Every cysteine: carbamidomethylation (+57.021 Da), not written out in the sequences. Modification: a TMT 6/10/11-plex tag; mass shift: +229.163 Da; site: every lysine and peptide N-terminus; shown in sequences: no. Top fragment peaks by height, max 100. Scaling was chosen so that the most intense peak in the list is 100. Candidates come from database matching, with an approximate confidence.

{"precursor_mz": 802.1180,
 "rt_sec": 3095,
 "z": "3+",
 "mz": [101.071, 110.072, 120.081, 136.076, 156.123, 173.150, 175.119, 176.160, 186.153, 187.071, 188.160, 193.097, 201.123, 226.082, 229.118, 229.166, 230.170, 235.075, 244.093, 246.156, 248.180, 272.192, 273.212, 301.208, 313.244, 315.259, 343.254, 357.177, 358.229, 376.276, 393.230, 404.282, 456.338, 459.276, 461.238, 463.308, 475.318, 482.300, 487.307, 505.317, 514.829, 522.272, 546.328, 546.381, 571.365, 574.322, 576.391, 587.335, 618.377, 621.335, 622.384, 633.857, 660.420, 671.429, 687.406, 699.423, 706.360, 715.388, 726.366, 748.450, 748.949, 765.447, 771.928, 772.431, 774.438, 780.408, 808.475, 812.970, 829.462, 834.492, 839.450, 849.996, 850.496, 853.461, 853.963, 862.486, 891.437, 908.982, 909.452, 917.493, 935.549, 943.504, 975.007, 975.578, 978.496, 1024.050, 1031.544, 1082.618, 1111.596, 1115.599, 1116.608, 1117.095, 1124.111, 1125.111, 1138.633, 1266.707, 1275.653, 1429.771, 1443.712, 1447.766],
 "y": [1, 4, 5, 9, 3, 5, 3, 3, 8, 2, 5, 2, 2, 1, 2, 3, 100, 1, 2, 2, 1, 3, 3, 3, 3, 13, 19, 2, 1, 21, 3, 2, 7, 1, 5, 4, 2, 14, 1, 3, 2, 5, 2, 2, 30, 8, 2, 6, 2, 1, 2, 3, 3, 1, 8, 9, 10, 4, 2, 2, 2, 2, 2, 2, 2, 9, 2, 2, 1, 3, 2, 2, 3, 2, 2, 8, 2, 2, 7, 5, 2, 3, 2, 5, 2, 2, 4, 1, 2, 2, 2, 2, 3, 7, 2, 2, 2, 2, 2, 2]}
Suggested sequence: ILDQYLYKEGW(diox)EK
Confidence: very likely, 90%
Next best: n/a
Modified residues: dioxidation on W11
Formula: C104[13C]12H177N20[15N]3O31
Theoretical neutral mass: 2403.3294 Da
Mass error: +1.1 ppm
Matched intensity: 61%
Cleavages seen: 11 of 12
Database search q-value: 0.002
Observed mass: 2403.332 Da
Order taken from the database: G10-W11
Fragment matches: 101.071 = immonium Q; 136.076 = immonium Y; 230.170 = intact tag; 315.259 = a1; 343.254 = b1; 357.177 = internal-LDQ; 376.276 = y1; 456.338 = b2; 487.307 = y2-H2O; 505.317 = y2; 571.365 = b3; 633.857 = y6^2; 671.429 = a4; 699.423 = b4; 706.360 = y3-NH3; 715.388 = y7^2; 748.450 = b8^2; 748.949 = b8^2 isotope; 771.928 = y8^2; 772.431 = y8^2 isotope; 780.408 = y4; 812.970 = b9^2; 834.492 = a5; 853.461 = y9^2; 853.963 = y9^2 isotope; 862.486 = b5; 891.437 = y5-H2O; 908.982 = y10-NH3^2; 909.452 = y5; 917.493 = y10^2; 975.007 = y11^2; 975.578 = b6; 1031.544 = y12^2; 1138.633 = b7; 1266.707 = y6; 1429.771 = y7

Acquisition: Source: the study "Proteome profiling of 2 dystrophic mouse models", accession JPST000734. The sample comes from Mus musculus. Sample details: strain: C57BL/6 background; material: tibialis anterior muscle; health: mixed: healthy and Duchenne muscular dystrophy models; multiplexed genotypes: wild type, mdx, mdx52 (3 mice each); fraction: IEF fraction 65. Proteolysis was carried out with trypsin. Instrument used: Q Exactive. Fragmentation used: HCD.